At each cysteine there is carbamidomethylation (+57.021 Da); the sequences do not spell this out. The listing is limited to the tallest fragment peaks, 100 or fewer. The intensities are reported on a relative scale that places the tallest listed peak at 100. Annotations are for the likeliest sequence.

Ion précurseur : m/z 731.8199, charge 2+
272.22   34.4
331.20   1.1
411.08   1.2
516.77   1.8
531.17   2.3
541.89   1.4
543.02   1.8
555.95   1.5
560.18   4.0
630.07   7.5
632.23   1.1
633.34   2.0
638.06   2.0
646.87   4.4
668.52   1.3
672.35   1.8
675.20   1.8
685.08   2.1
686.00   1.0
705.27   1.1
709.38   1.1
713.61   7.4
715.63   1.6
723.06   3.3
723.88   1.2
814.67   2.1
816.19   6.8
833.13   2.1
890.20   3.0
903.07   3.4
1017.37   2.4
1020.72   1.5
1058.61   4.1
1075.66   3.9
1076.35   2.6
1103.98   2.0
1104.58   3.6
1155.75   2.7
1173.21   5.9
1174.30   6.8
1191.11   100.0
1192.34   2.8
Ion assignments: y2 at 272.22 | y9 at 903.07 | y10 at 1017.37 | b6 at 560.18 | b9 at 833.13 | b10 at 890.20 | b12 at 1076.35 | b13 at 1191.11 | b13-H2O at 1173.21 | b13-NH3 at 1174.30
Best hit: LGGMSNSGEGGEDPR [0.99]
Modified residues: none
Elemental formula: C56H91N19O25S
Monoisotopic mass: 1461.6154 Da
Mass error: +6.7 ppm
Share of listed intensity explained: 67%
Species: Trichococcus patagoniensis
Residues whose order the peaks leave open: L1-S5, S7-E9, G11-E12, P14-R15

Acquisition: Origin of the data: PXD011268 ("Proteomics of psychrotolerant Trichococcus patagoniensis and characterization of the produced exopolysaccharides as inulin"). Sample: Trichococcus patagoniensis. Sample details: strain: DSM 18806T; material: cells; treatment: growth at 30 °C; extract: French press lysate, in-gel tryptic digest; fraction: gel slice d. Protein digestion was performed with trypsin. Peptides were fragmented with CID and the spectra were recorded on LTQ Orbitrap. Fragments were measured at unit resolution, so match them within 0.5 m/z.